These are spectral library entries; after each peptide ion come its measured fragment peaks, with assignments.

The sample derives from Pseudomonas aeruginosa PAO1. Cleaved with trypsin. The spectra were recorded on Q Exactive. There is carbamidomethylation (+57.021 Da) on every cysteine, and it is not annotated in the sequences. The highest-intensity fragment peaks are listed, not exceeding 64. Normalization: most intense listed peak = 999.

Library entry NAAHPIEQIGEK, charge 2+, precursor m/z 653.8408
100.275	51
102.055	94 <immonium E>
110.071	999 <immonium H>
124.218	45
129.102	840 <y1-H2O>
130.086	200 <y1-NH3>
136.076	67
141.102	80
147.112	272 <y1>
155.669	45
157.134	55
158.092	86 <a2>
167.056	46
169.097	59
175.118	96
181.108	97 <int. AH-CO>
183.148	60 <int. PI-CO>
186.087	228 <b2>
186.123	58
207.088	92
209.103	126 <int. AH>
211.144	124 <int. PI>
240.098	88 <b3-NH3>
248.159	118
257.126	58 <b3>
258.107	50 <int. EQ>
276.155	49 <y2>
284.409	51
333.176	140 <y3>
349.161	78
357.213	51
359.191	79
360.023	63
366.188	137 <a4>
394.181	195 <b4>
398.527	53
398.695	59
446.262	84 <y4>
450.236	66
468.243	147 <int. PIEQ>
516.774	65 <y9-H2O++>
525.785	104 <y9++>
670.930	77
703.351	131 <y6>
764.313	71
861.421	81 <b8>
913.493	655 <y8>
964.080	85
1069.510	86
1192.216	86
1305.684	240
Probability: 99%